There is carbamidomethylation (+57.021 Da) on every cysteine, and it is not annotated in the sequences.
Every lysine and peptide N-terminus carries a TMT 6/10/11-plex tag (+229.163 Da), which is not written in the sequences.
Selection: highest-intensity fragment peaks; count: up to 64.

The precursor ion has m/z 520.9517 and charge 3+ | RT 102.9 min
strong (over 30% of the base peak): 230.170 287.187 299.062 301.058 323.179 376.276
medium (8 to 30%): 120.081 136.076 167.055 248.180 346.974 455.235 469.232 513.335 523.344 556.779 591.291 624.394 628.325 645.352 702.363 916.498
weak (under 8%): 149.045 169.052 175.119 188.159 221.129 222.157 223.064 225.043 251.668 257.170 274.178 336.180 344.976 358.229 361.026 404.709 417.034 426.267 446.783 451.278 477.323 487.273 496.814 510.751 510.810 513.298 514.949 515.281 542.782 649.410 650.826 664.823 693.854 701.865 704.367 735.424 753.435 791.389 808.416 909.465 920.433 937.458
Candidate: RGSDYETFK
P(correct): 99%
Next best: n/a
Molecular formula: C64[13C]8H111N15[15N]2O21 | Precursor mass error: -1.1 ppm | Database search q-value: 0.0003 | Protein's organism: Homo sapiens | Order not fixed by the main ion series: R1-D4
Matched peaks: 120.08 is imm F, 136.08 is imm Y, 230.17 is cleaved tag, 323.18 is b4++, 376.28 is y1+, 404.71 is b5++, 426.27 is b2-NH3+, 469.23 is b6++, 510.75 is b7-H2O++, 513.30 is b3-NH3+, 514.95 is prec-H2O+++, 515.28 is prec-NH3+++, 523.34 is y2+, 624.39 is y3+, 628.33 is b4-NH3+, 645.35 is b4+, 735.42 is y4-H2O+, 753.44 is y4+, 791.39 is b5-NH3+, 808.42 is b5+, 909.47 is a6+, 916.50 is y5+, 920.43 is b6-NH3+, 937.46 is b6+

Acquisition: Organism(s): Homo sapiens. The sample: material: lung tissue; clinical group: never-smoker lung adenocarcinoma without EGFR or ALK alteration; extract: tryptic peptides, high-pH reversed-phase fraction, global proteome; fraction: 12. The proteins were cleaved with trypsin. Fragmentation by HCD; spectra measured on Q Exactive.